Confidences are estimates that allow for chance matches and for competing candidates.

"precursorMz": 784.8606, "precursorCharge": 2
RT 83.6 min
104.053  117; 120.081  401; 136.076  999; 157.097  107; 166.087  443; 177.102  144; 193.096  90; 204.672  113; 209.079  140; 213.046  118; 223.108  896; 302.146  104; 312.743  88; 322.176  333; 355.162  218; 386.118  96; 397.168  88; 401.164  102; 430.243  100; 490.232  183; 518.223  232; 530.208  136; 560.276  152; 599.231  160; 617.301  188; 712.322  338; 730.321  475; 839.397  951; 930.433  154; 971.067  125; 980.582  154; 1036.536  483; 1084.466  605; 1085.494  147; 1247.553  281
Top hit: ELGDDSLPAEGYVGF
Confidence: 0.90
Could also be: none
Modifications: none | Chemical formula: C70H101N15O26 | Intensity explained: 71% | Cleavages seen: 6 of 14 | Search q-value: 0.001 | Termini: one end was not made by the enzyme | Residues the ladder does not order: E1-D5, S6-L7, P8-G11
Peak annotations:
136.08  imm. Y
839.40  y8
223.11  y2
1084.47  b11
730.32  b7
166.09  y1
120.08  imm. F
712.32  b7-H2O
322.18  y3
1247.55  b12
518.22  int PAEGY
355.16  int PAEG
599.23  b6-H2O
530.21  b5
157.10  int VG
401.16  int LGDD
397.17  b4-H2O

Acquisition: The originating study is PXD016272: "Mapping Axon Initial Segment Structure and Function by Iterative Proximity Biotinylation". The sample comes from Rattus norvegicus. Sample conditions: strain: Sprague-Dawley; material: primary hippocampal neurons; extract: streptavidin pull-down of biotinylated proteins. Enzyme used for proteolysis: trypsin. The technique used to fragment the peptides was HCD.